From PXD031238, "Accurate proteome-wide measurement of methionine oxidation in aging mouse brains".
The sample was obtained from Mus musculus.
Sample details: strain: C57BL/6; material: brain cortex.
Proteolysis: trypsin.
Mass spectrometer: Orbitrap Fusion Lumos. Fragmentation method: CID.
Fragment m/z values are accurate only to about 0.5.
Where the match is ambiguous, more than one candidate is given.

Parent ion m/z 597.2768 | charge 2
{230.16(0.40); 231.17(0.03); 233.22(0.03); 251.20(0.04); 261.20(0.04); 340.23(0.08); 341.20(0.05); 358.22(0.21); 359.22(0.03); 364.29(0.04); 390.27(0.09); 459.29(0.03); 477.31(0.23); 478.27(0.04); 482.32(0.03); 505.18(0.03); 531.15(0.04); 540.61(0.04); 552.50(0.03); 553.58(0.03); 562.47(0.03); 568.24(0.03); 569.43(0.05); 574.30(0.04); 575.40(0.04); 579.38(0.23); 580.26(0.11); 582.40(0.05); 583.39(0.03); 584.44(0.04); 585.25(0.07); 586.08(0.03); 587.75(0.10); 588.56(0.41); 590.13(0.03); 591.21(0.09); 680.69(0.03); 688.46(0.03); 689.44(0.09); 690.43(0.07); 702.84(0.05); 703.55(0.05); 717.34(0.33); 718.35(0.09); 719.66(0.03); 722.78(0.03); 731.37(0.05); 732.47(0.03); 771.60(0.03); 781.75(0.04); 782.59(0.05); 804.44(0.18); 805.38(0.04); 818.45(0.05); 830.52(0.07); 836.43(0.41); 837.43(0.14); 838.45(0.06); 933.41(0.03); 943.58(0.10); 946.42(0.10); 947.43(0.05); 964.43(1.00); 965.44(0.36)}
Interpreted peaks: [(230.16, "y(2)+"), (358.22, "y(3)+"), (717.34, "y(6)+"), (804.44, "y(7)+"), (933.41, "y(8)+"), (261.20, "b(2)+"), (390.27, "b(3)+"), (477.31, "b(4)+"), (574.30, "b(5)+"), (689.44, "b(6)+"), (836.43, "b(7)+"), (964.43, "b(8)+"), (340.23, "y(3)-H2O+"), (459.29, "b(4)-H2O+"), (818.45, "b(7)-H2O+"), (946.42, "b(8)-H2O+"), (233.22, "a(2)+"), (588.56, "precursor-H2O++"), (359.22, "y(3)+ isotope"), (478.27, "b(4)+ isotope"), (718.35, "y(6)+ isotope"), (805.38, "y(7)+ isotope"), (837.43, "b(7)+ isotope"), (965.44, "b(8)+ isotope")]
Putative peptide: FLESPDFQPN (99%)
PTMs: none; Elemental formula: C55H76N12O18; Monoisotopic mass: 1192.5401 Da; Mass error: -0.8 ppm; Intensity explained: 68%; Bond coverage: 7 of 9; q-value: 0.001; Order taken from the database: F1-L2, P9-N10